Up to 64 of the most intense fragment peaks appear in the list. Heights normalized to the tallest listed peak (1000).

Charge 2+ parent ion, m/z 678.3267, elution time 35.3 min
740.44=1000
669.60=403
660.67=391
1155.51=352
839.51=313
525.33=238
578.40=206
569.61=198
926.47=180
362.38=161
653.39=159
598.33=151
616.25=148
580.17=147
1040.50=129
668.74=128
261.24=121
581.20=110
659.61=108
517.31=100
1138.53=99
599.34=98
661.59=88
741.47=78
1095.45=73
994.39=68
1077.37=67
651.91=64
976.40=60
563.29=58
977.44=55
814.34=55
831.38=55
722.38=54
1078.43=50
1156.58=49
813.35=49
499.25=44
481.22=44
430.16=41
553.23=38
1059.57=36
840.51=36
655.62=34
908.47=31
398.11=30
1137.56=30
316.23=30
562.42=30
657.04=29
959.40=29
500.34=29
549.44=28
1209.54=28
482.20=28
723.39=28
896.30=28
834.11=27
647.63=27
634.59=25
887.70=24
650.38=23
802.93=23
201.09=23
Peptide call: SIDNSVSQYTGGK (prob. 99%)
Molecular formula: C56H90N16O23 | Calculated monoisotopic mass: 1354.6365 Da | Mass error: +1.7 ppm | Explained intensity: 68% | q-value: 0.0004 | Protein: Mitochondrial-processing peptidase subunit alpha (CGI_10011428, K1PQM1) | Residues: 283-295 | Neutral mass: 1354.639 Da
Identified fragments:
y7	740.44
p-H2O^2	669.60
y11	1155.51
y8	839.51
y5	525.33
y11^2	578.40
y9	926.47
y4	362.38
y6	653.39
b6-H2O	598.33
b6	616.25
y10	1040.50
y3	261.24
b5	517.31
y11-NH3	1138.53
y7+i	741.47
b10	1095.45
b9	994.39
b9-H2O	976.40
b8-NH3	814.34
b8	831.38
y7-H2O	722.38
y11+i	1156.58
b8-H2O	813.35
b5-H2O	499.25
b4	430.16
y8+i	840.51
y9-H2O	908.47
y11-H2O	1137.56
b3	316.23
b12	1209.54
b2	201.09

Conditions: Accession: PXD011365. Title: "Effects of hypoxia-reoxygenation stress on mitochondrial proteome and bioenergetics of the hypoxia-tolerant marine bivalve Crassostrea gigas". The sample under study is from Magallana gigas. Sample details: material: gill mitochondria. Enzyme used for proteolysis: trypsin. Fragmentation type: CID. The fragment scans are low resolution (about ±0.5 m/z).